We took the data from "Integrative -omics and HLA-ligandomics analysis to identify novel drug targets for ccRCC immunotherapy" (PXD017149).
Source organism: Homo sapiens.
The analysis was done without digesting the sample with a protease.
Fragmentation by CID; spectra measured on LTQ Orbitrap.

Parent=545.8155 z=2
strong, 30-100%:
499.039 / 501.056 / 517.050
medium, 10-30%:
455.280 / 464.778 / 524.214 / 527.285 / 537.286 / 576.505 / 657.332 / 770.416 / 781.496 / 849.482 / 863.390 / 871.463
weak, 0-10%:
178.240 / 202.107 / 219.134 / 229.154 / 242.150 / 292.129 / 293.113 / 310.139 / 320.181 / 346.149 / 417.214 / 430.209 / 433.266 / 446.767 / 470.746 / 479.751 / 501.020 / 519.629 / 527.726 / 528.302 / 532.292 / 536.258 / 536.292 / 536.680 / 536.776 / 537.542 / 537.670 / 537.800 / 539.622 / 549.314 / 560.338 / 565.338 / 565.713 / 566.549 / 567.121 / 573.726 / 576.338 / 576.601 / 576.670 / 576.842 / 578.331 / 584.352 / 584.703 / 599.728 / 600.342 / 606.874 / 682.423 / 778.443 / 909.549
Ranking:
1. LQAQKLVQY | 99%
Modified residues: none
Elemental formula: C50H83N13O14
Monoisotopic mass: 1089.6182 Da
Backbone bonds with an ion: 5 of 8
Observed mass: 1089.616 Da
Residues the ladder does not order: L1-Q2, Q4-L6
Ion assignments: 242.150 b2 | 292.129 y2-H2O | 293.113 y2-NH3 | 310.139 y2 | 446.767 b8-NH3^2+ | 455.280 b8^2+ | 682.423 b6 | 778.443 y6 | 781.496 b7 | 849.482 y7 | 909.549 b8